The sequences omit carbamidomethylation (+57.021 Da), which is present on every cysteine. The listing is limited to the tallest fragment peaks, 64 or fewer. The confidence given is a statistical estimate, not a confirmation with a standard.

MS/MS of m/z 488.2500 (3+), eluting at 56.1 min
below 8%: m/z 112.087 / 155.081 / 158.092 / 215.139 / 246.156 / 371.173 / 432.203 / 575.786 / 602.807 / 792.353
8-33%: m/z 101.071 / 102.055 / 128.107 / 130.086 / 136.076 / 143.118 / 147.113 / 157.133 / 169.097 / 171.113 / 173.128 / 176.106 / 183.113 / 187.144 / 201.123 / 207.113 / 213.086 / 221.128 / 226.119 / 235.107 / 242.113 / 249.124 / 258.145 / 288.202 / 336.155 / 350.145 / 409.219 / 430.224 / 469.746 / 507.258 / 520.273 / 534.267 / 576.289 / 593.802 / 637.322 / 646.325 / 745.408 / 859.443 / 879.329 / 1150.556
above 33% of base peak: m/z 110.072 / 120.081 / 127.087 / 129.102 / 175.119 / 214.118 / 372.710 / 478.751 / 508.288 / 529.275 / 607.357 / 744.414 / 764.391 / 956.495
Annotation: 110.072 is Imm-H | 112.087 is Imm-R-NH3 | 120.081 is Imm-F | 136.076 is Imm-Y | 158.092 is y1-NH3 | 175.119 is y1 | 207.113 is internal-SF-CO | 213.086 is internal-PD | 221.128 is internal-FT-CO | 235.107 is internal-SF | 242.113 is b2-NH3 | 246.156 is y2 | 249.124 is internal-FT | 336.155 is internal-SFT | 350.145 is internal-PDH | 372.710 is y6(2+) | 409.219 is y3 | 430.224 is y7(2+) | 469.746 is y8-H2O(2+) | 478.751 is y8(2+) | 507.258 is b4 | 508.288 is y4 | 520.273 is y9-H2O(2+) | 529.275 is y9(2+) | 593.802 is y10-H2O(2+) | 602.807 is y10(2+) | 607.357 is y5 | 637.322 is y11-H2O(2+) | 646.325 is y11(2+) | 744.414 is y6 | 859.443 is y7 | 956.495 is y8
Rank 1: [Carbamyl]-KSFTPDHVVYAR (90%)
Elemental formula: C66H99N19O19
Error: -5.7 ppm
Explained intensity: 61%
Bonds covered: 11 of 11
Source protein: Caveolae-associated protein 1 (CAVIN1, Q6NZI2)
Location: 299-310
Taxon: Homo sapiens
Precursor neutral mass: 1461.728 Da
Order taken from the database: none

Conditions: Sampled organism(s): Homo sapiens. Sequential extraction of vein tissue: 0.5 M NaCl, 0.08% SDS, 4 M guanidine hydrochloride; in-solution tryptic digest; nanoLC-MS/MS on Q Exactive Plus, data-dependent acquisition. The sample: material: saphenous vein tissue; clinical group: normal saphenous vein; extract: 4 M guanidine hydrochloride extract. Protease used: trypsin. How were the ions fragmented? By HCD.